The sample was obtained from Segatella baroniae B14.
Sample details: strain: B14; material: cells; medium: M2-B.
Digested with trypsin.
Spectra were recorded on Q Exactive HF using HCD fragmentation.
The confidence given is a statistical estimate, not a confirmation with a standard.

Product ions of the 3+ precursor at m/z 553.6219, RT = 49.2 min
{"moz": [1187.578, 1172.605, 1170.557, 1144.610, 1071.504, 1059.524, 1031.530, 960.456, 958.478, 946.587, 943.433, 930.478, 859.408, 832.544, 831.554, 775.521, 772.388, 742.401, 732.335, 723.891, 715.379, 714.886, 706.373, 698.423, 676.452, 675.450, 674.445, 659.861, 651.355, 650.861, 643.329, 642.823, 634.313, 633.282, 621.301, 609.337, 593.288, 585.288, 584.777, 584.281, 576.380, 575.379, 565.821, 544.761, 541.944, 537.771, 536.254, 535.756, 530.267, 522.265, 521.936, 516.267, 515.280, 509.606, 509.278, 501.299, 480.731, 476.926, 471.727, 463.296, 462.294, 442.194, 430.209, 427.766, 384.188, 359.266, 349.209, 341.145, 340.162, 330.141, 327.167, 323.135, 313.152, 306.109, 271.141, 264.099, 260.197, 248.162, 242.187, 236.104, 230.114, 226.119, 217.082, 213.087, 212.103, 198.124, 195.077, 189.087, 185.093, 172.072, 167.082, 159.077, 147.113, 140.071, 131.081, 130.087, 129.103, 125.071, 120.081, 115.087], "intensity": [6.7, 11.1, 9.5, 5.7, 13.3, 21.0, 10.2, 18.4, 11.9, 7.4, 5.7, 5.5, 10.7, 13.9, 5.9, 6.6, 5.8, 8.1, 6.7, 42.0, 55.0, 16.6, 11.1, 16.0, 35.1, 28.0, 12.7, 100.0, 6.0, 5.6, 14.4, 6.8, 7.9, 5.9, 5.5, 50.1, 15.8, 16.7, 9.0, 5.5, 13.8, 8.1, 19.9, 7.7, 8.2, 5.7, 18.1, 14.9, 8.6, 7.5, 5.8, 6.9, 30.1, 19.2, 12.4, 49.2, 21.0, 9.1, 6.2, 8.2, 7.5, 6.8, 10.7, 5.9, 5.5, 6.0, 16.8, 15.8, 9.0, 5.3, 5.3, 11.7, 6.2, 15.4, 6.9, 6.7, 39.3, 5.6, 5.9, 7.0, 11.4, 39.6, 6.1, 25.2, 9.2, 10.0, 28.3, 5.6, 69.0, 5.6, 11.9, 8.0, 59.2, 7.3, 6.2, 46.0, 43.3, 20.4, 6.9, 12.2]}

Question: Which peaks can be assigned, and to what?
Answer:
  147.11 y1 +K
  260.20 y2 +I
  359.27 y3 +V
  698.42 y6 +PNQ
  427.77 y7^2 +R
  501.30 y8^2 +F
  565.82 y9^2 +E
  609.34 y10^2 +S
  659.86 y11^2 +T
  723.89 y12^2 +Q
  515.28 y13^3 +P
  213.09 b2 +DP
  341.15 b3 +Q
  442.19 b4 +T
  129.10 y1-18
  130.09 y1-17
  242.19 y2-18
  650.86 y11-18^2
  714.89 y12-18^2
  715.38 y12-17^2
  195.08 b2-18
  323.14 b3-18
  943.43 b8-18
  185.09 a2
  313.15 a3
  189.09 int TS
  198.12 int PQ-28
  212.10 int PN
  217.08 int SE
  226.12 int PQ
  230.11 int QT
  327.17 int PQT
  340.16 int PNQ
  120.08 F immonium

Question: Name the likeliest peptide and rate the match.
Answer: DPQTSEFRPNQVIK
Confidence in the match: 99%
Alternatives: none found